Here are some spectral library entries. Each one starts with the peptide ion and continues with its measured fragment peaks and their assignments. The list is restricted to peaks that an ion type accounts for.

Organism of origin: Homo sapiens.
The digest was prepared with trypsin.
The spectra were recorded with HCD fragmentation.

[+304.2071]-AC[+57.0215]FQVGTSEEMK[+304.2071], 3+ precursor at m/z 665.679
120.081 / 77 <imm(F)>,
305.216 / 15 <intact tag>,
328.115 / 3 <int. SEE-H2O>,
346.125 / 6 <int. SEE>,
376.253 / 20 <b1>,
451.321 / 100 <y1>,
508.289 / 7 <a2>,
536.284 / 90 <b2>,
582.362 / 51 <y2>,
655.358 / 16 <a3>,
683.352 / 46 <b3>,
693.395 / 8 <y3-H2O>,
711.405 / 31 <y3>,
783.416 / 15 <a4>,
811.410 / 90 <b4>,
822.437 / 5 <y4-H2O>,
840.445 / 16 <y4>,
882.485 / 6 <a5>,
910.478 / 22 <b5>,
927.479 / 10 <y5>,
967.499 / 11 <b6>,
1028.526 / 4 <y6>,
1067.533 / 4 <y7-H2O>,
1068.547 / 5 <b7>,
1085.551 / 8 <y7>
Chance of being right: 99%

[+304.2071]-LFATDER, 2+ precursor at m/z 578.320
112.087 / 6 <imm(R-NH3)>,
120.081 / 4 <imm(F)>,
158.092 / 8 <y1-NH3>,
175.119 / 49 <y1>,
217.082 / 3 <int. TD>,
219.113 / 2 <int. FA>,
245.077 / 2 <int. DE>,
286.152 / 3 <y2-H2O>,
287.135 / 7 <y2-NH3>,
304.162 / 100 <y2>,
305.215 / 10 <intact tag>,
346.125 / 1 <int. TDE>,
390.305 / 8 <a1>,
401.179 / 1 <y3-H2O>,
402.162 / 2 <y3-NH3>,
418.299 / 18 <b1>,
419.186 / 2 <y3>,
435.186 / 2 <int. FATD>,
503.209 / 2 <y4-NH3>,
520.237 / 1 <y4>,
537.373 / 2 <a2>,
565.369 / 12 <b2>,
591.274 / 2 <y5>,
636.404 / 8 <b3>,
721.318 / 2 <y6-NH3>,
737.455 / 3 <b4>,
738.343 / 5 <y6>,
852.480 / 16 <b5>
Chance of being right: 99%

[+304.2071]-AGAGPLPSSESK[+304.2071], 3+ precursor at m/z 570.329
155.081 / 1 <int. GP>,
157.097 / 10 <int. PS-CO>,
167.082 / 5 <int. PS-H2O>,
185.092 / 11 <int. PS>,
189.087 / 3 <int. SE-CO>,
199.071 / 2 <int. SE-H2O>,
217.082 / 3 <int. SE>,
254.114 / 9 <int. PSS-H2O>,
272.125 / 3 <int. PSS>,
286.104 / 1 <int. SSE-H2O>,
304.114 / 1 <int. SSE>,
305.216 / 7 <intact tag>,
348.257 / 3 <a1>,
368.712 / 3 <y4-H2O++>,
376.253 / 9 <b1>,
401.166 / 2 <int. PSSE>,
433.274 / 8 <b2>,
451.321 / 19 <y1>,
460.756 / 1 <y6-H2O++>,
469.760 / 7 <y6++>,
476.317 / 5 <a3>,
504.311 / 16 <b3>,
520.342 / 1 <y2-H2O>,
533.339 / 1 <a4>,
538.353 / 29 <y2>,
561.332 / 100 <b4>,
649.387 / 3 <y3-H2O>,
658.385 / 6 <b5>,
667.395 / 10 <y3>,
736.417 / 2 <y4-H2O>,
743.474 / 27 <a6>,
754.427 / 17 <y4>,
771.469 / 32 <b6>,
823.450 / 4 <y5-H2O>,
841.459 / 19 <y5>,
920.500 / 2 <y6-H2O>,
938.513 / 14 <y6>
Chance of being right: 99%

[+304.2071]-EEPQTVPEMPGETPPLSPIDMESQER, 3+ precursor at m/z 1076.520
155.081 / 13 <int. PG>,
171.113 / 5 <int. TP-CO>,
175.119 / 24 <y1>,
183.149 / 14 <int. PL-CO>,
185.092 / 5 <int. SP>,
195.113 / 5 <int. PP>,
199.108 / 15 <int. TP>,
211.144 / 13 <int. PL>,
226.119 / 10 <int. PQ>,
227.103 / 50 <int. EP>,
284.124 / 33 <int. PGE>,
298.176 / 7 <int. TVP>,
305.216 / 9 <intact tag>,
308.197 / 10 <int. PPL>,
309.156 / 20 <int. PQT-H2O>,
326.171 / 6 <int. VPE>,
327.166 / 5 <int. PQT>,
358.143 / 22 <int. PEM>,
385.171 / 30 <int. PGET>,
395.229 / 24 <int. PPLS>,
434.258 / 23 <b1>,
457.209 / 4 <int. VPEM>,
519.252 / 17 <y4>,
535.305 / 9 <a2>,
552.752 / 4 <y9++>,
563.300 / 99 <b2>,
587.261 / 4 <y10-H2O++>,
605.366 / 4 <int. PPLSPI>,
641.262 / 5 <int. PEMPGE>,
648.293 / 5 <y5>,
660.356 / 6 <b3>,
701.341 / 7 <y12++>,
749.862 / 100 <y13++>,
760.417 / 6 <a4>,
779.333 / 57 <y6>,
788.410 / 31 <b4>,
861.467 / 9 <a5>,
871.448 / 54 <b5-H2O>,
889.458 / 55 <b5>,
894.362 / 19 <y7>,
960.537 / 21 <a6>,
970.518 / 42 <b6-H2O>,
988.526 / 86 <b6>,
1007.447 / 5 <y8>,
1104.496 / 77 <y9>,
1173.520 / 4 <y10-H2O>,
1191.527 / 32 <y10>,
1214.620 / 20 <b8>,
1304.616 / 16 <y11>,
1345.655 / 13 <b9>,
1401.662 / 39 <y12>,
1480.708 / 8 <y13-H2O>,
1498.716 / 79 <y13>,
1599.764 / 13 <y14>,
1785.834 / 5 <y16>,
1882.877 / 16 <y17>
Chance of being right: 99%

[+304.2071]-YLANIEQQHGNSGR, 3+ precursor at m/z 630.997
110.071 / 34 <imm(H)>,
112.087 / 3 <imm(R-NH3)>,
136.076 / 5 <imm(Y)>,
158.092 / 6 <y1-NH3>,
175.119 / 10 <y1>,
186.087 / 8 <int. AN>,
195.087 / 3 <int. HG>,
200.139 / 6 <int. NI-CO>,
215.114 / 2 <y2-NH3>,
215.139 / 2 <int. IE-CO>,
228.134 / 2 <int. NI>,
232.140 / 4 <y2>,
240.098 / 6 <int. EQ-H2O>,
243.134 / 2 <int. IE>,
257.124 / 2 <int. QQ>,
258.109 / 3 <int. EQ>,
299.171 / 4 <int. LAN>,
302.146 / 2 <y3-NH3>,
305.215 / 4 <intact tag>,
314.151 / 19 <y6++>,
319.172 / 6 <y3>,
369.175 / 4 <y7-H2O++>,
369.667 / 4 <y7-NH3++>,
416.188 / 4 <y4-NH3>,
433.212 / 9 <y4>,
433.697 / 6 <y8-NH3++>,
440.286 / 7 <a1>,
468.279 / 39 <b1>,
473.210 / 3 <y5-NH3>,
490.236 / 55 <y5>,
497.726 / 3 <y9-H2O++>,
553.367 / 4 <a2>,
581.363 / 49 <b2>,
610.267 / 7 <y6-NH3>,
624.405 / 3 <a3>,
625.326 / 2 <parent-NH3+++>,
627.294 / 49 <y6>,
652.400 / 52 <b3>,
737.343 / 3 <y7-H2O>,
738.326 / 12 <y7-NH3>,
738.448 / 10 <a4>,
755.353 / 24 <y7>,
766.442 / 100 <b4>,
851.532 / 4 <a5>,
865.399 / 4 <y8-H2O>,
866.385 / 15 <y8-NH3>,
879.527 / 15 <b5>,
883.411 / 30 <y8>,
980.578 / 2 <a6>,
994.442 / 7 <y9-H2O>,
995.431 / 9 <y9-NH3>,
1008.569 / 14 <b6>,
1012.453 / 30 <y9>,
1108.508 / 2 <y10-NH3>,
1125.537 / 8 <y10>,
1136.634 / 5 <b7>,
1222.556 / 3 <y11-NH3>,
1239.582 / 7 <y11>,
1264.682 / 2 <b8>,
1293.593 / 3 <y12-NH3>,
1310.618 / 9 <y12>,
1406.669 / 2 <y13-NH3>,
1423.699 / 5 <y13>
Chance of being right: 99%